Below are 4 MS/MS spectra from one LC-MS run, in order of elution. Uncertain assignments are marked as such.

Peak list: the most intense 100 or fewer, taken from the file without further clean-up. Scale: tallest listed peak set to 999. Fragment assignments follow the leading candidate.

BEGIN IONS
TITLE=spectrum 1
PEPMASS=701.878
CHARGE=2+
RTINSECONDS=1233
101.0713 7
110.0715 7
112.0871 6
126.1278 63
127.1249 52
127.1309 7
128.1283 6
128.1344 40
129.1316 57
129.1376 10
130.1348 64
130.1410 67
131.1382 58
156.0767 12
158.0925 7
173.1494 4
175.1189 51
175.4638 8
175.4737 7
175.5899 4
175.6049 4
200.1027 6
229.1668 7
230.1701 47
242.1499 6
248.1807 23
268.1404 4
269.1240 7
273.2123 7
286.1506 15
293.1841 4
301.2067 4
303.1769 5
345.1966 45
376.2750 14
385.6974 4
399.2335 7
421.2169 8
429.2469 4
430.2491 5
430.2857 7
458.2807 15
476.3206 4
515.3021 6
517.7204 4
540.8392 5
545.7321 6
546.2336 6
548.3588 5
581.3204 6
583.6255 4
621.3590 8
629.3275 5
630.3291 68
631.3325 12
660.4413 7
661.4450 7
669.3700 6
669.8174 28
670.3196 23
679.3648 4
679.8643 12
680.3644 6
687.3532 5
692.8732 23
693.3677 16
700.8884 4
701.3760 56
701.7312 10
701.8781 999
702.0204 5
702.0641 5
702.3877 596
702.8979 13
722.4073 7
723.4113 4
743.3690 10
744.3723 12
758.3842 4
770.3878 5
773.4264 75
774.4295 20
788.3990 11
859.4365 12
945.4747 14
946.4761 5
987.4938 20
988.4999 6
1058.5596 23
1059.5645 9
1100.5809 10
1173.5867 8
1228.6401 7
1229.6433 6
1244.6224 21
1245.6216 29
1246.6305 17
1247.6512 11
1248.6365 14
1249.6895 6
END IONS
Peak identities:
175.1189 → y1 +R
303.1769 → y2 +Q
773.4264 → y7
945.4747 → y9 +GN[+0.9840]
1058.5596 → y10 +L
345.1966 → b1 +[+229.1629]-D
458.2807 → b2 +L
515.3021 → b3 +G
630.3291 → b4 +N[+0.9840]
687.3532 → b5 +G
788.3990 → b6 +T
859.4365 → b7 +A
987.4938 → b8 +Q
1100.5809 → b9 +L
1228.6401 → b10 +Q
158.0925 → y1-NH3
286.1506 → y2-NH3
399.2335 → y3-NH3
770.3878 → b6-H2O
430.2857 → a2
692.8732 → p-H2O++
701.8781 → p++
200.1027 → internal AQ
242.1499 → internal QL
101.0713 → imm Q
112.0871 → imm R-NH3
230.1701 → intact tag
126.1278 → reporter ion
127.1249 → reporter ion
127.1309 → reporter ion
128.1283 → reporter ion
128.1344 → reporter ion
129.1316 → reporter ion
129.1376 → reporter ion
130.1348 → reporter ion
130.1410 → reporter ion
131.1382 → reporter ion
631.3325 → b4 isotope
774.4295 → y7 isotope
946.4761 → y9 isotope
988.4999 → b8 isotope
1059.5645 → y10 isotope
1229.6433 → b10 isotope
Proposed peptide: [+229.1629]-DLGN[+0.9840]GTAQLQR (99%)
Calculated mass: 1401.7415 Da | Cleavages seen: 10 of 10 | Precursor neutral mass: 1401.741 Da

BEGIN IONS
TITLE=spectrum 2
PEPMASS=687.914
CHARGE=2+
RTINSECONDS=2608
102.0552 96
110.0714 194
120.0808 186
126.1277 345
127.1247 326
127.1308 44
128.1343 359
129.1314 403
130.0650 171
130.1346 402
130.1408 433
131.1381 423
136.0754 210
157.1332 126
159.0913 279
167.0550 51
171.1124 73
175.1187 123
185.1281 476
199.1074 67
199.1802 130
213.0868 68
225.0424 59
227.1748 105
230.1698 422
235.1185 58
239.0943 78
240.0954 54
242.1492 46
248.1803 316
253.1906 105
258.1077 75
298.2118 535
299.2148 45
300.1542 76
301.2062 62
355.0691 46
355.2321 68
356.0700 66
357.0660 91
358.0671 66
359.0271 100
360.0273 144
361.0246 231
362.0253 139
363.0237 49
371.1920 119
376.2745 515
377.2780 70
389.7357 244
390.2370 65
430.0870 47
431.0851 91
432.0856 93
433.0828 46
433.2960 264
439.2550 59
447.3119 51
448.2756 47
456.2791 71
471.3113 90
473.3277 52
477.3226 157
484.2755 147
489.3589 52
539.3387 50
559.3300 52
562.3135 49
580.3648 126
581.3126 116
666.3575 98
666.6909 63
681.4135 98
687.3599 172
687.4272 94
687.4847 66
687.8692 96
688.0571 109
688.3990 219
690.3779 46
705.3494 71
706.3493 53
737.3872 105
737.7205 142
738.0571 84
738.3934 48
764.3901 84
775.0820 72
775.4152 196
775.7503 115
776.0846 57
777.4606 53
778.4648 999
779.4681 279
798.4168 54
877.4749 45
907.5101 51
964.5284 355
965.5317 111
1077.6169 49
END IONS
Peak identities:
376.2745 → y1 +K[+229.1629]
433.2960 → y2 +G
580.3648 → y3 +F
681.4135 → y4 +T
778.4648 → y5 +P
389.7357 → y5++
907.5101 → y6 +E
964.5284 → y7 +G
1077.6169 → y8 +I
185.1281 → b2 +AL
298.2118 → b3 +L
157.1332 → a2
300.1542 → internal IGE
102.0552 → imm E
120.0808 → imm F
230.1698 → intact tag
126.1277 → reporter ion
127.1247 → reporter ion
127.1308 → reporter ion
128.1343 → reporter ion
129.1314 → reporter ion
130.1346 → reporter ion
130.1408 → reporter ion
131.1381 → reporter ion
299.2148 → b3 isotope
377.2780 → y1 isotope
390.2370 → y5++ isotope
779.4681 → y5 isotope
965.5317 → y7 isotope
Proposed peptide: ALLIGEPTFGK[+229.1629] (99%)
Calculated mass: 1373.8121 Da | Cleavages seen: 9 of 10 | Precursor neutral mass: 1373.813 Da

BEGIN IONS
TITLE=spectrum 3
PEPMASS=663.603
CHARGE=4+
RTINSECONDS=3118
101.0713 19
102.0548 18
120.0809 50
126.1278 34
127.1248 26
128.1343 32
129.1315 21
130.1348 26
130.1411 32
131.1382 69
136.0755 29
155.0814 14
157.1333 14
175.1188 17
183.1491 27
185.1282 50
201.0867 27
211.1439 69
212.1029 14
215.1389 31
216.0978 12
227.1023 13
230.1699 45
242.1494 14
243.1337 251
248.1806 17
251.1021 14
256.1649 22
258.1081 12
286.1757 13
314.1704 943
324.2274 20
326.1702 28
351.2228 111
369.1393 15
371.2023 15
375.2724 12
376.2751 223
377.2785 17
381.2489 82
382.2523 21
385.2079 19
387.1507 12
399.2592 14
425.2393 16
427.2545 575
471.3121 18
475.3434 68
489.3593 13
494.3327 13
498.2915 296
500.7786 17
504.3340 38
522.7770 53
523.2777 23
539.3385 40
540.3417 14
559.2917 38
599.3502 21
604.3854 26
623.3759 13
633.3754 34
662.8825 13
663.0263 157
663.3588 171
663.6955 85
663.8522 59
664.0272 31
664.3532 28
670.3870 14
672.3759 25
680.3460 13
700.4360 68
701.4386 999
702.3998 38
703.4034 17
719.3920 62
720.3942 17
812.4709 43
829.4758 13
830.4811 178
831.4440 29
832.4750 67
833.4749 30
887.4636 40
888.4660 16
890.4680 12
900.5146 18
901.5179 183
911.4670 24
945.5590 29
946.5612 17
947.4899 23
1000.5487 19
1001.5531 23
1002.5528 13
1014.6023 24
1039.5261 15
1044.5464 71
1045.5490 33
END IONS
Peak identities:
376.2751 → y1 +K[+229.1629]
504.3340 → y2 +Q
633.3754 → y3 +E
911.4670 → y5 +N[+0.9840]Y
1039.5261 → y6 +Q
559.2917 → b3 +[+229.1629]-AEE
672.3759 → b4 +I
887.4636 → b6 +SQ
1000.5487 → b7 +I
101.0713 → imm Q
102.0548 → imm E
136.0755 → imm Y
230.1699 → intact tag
126.1278 → reporter ion
127.1248 → reporter ion
128.1343 → reporter ion
129.1315 → reporter ion
130.1348 → reporter ion
130.1411 → reporter ion
131.1382 → reporter ion
377.2785 → y1 isotope
888.4660 → b6 isotope
1001.5531 → b7 isotope
1002.5528 → b7 2nd isotope
Proposed peptide: [+229.1629]-AEEISQIIEEQIQN[+0.9840]YEQK[+229.1629] (75%)
Precursor neutral mass: 2650.383 Da

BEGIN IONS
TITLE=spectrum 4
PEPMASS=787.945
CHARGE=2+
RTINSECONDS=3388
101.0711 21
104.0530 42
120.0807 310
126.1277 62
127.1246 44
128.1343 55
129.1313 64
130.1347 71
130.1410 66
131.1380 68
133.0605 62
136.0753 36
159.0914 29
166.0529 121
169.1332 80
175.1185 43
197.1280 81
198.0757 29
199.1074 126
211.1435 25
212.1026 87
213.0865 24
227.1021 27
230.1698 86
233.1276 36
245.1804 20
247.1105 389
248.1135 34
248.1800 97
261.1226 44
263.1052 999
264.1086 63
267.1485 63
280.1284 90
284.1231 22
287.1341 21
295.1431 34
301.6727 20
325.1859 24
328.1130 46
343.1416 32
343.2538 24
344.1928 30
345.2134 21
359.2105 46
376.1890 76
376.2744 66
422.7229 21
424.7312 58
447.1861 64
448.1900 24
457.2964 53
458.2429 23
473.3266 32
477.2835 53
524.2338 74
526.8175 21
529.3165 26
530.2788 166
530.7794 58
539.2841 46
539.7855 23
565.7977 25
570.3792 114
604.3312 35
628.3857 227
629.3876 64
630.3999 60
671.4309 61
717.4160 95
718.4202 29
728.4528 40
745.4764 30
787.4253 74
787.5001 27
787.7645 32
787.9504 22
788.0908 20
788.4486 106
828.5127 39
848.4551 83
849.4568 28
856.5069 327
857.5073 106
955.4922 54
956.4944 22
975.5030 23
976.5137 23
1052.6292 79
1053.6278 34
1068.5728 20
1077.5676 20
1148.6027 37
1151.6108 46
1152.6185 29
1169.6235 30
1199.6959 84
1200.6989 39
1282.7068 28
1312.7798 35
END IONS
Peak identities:
166.0529 → y1 +M[+15.9949]
263.1052 → y2 +P
376.1890 → y3 +L
457.2964 → b2 +[+229.1629]-NL
570.3792 → b3 +I
671.4309 → b4 +T
728.4528 → b5 +G
856.5069 → b6 +Q
1052.6292 → b8 +PV
1199.6959 → b9 +F
1312.7798 → b10 +L
199.1074 → y2-CH4SO
828.5127 → a6
287.1341 → internal TGQ
325.1859 → internal QPV
101.0711 → imm Q
104.0530 → imm M
120.0807 → imm F
230.1698 → intact tag
126.1277 → reporter ion
127.1246 → reporter ion
128.1343 → reporter ion
129.1313 → reporter ion
130.1347 → reporter ion
130.1410 → reporter ion
131.1380 → reporter ion
264.1086 → y2 isotope
857.5073 → b6 isotope
1053.6278 → b8 isotope
1200.6989 → b9 isotope
Proposed peptide: [+229.1629]-NLITGQPVFLPM[+15.9949] (95%)
Calculated mass: 1573.8741 Da | Cleavages seen: 9 of 11 | Precursor neutral mass: 1573.875 Da

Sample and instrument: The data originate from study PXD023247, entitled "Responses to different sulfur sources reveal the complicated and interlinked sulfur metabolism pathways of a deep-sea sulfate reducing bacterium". The sample was prepared from Oceanidesulfovibrio marinus. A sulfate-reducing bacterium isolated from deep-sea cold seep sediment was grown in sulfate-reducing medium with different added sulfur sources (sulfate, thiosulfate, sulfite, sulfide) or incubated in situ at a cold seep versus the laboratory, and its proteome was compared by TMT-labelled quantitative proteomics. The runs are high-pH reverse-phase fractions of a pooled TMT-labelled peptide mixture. Sample conditions: run type: fraction series; strain: CS1; material: cells. Enzyme: trypsin. Mass spectrometer Q Exactive Plus, fragmentation HCD.